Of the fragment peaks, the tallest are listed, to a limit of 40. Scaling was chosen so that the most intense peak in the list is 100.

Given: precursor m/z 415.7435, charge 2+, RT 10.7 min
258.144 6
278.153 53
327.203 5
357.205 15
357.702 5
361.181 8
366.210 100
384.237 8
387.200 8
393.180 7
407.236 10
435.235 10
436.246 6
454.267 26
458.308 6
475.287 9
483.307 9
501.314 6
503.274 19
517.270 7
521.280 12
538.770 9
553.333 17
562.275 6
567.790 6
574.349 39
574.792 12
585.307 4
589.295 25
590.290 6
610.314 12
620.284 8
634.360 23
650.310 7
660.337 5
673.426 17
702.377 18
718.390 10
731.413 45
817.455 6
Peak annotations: y2 +MK (278.15), y3 +D (393.18), y4 +K (521.28), y5 +L (634.36), y6 +P (731.41), y6++ (366.21), b5 (553.33), y6-H2O++ (357.21), PLKD internal (454.27), PLKDM internal (585.31)
Possible peptides:
#1 VPLKDMK 0.99
Formula: C37H67N9O10S
Mass error: -0.9 ppm
Backbone bonds with an ion: 5 of 6
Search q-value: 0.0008
Neutral mass: 829.472 Da
Order taken from the database: M6-K7

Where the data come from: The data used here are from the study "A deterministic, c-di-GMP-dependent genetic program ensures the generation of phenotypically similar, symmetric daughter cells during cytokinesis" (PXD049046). The sample analysed here came from Myxococcus xanthus. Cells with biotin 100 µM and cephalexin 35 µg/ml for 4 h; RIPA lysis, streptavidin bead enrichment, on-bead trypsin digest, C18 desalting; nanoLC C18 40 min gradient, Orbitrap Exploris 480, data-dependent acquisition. Sample conditions: material: cells; treatment: biotin 100 µM and cephalexin 35 µg/ml; time: 4 h; medium: 1% CTT liquid medium; extract: streptavidin enrichment of biotinylated proteins, on-bead tryptic digest. The proteins were cleaved with trypsin. Tandem mass spectra were obtained on Orbitrap Exploris 480 by means of HCD fragmentation.